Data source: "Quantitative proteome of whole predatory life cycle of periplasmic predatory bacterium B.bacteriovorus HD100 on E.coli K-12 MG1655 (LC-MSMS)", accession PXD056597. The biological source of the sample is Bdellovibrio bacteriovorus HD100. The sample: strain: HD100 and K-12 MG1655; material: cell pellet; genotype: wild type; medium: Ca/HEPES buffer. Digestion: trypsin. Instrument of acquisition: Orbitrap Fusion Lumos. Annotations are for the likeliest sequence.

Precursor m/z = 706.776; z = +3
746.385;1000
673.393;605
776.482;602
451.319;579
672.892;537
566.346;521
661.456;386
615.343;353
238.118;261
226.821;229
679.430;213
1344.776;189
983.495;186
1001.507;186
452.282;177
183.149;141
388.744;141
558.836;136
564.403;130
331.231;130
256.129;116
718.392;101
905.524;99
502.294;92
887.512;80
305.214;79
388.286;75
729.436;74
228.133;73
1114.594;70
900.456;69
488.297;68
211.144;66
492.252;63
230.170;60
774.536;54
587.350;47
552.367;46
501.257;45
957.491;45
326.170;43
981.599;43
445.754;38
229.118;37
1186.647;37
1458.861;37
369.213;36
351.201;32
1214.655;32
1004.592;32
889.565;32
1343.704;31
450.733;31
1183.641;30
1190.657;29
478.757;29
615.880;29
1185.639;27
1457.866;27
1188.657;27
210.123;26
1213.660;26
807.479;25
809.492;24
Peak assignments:
y1: 451.32
y2: 564.40
y3: 661.46
y3²⁺: 331.23
y4: 774.54
y5: 889.57
b5²⁺: 445.75
b6²⁺: 502.29
b7²⁺: 558.84
b9: 1344.78
b9²⁺: 672.89
b10: 1457.87
b10²⁺: 729.44
internal DIP: 326.17
intact tag: 305.21
b9²⁺+i: 673.39
b10+i: 1458.86
Possible sequences:
1. (+304.21)-DRNLSLILDIPLK(+304.21)	very high, 99%
Elemental formula: C84[13C]14H170N20[15N]4O26 | Intensity explained: 36% | Backbone bonds with an ion: 8 of 12 | Species: Bdellovibrio bacteriovorus | Precursor neutral mass: 2117.306 Da | Residues whose order the peaks leave open: D1-S5
Probably co-isolated: (+304.21)-FYMPGTLVEPLDK(+304.21) [z=3] - y2 566.35, b2 615.34, y3 679.43, b3 746.39, y4 776.48, b5 900.46, y5 905.52, b6 1001.51, y6 1004.59, b7 1114.59, b8 1213.66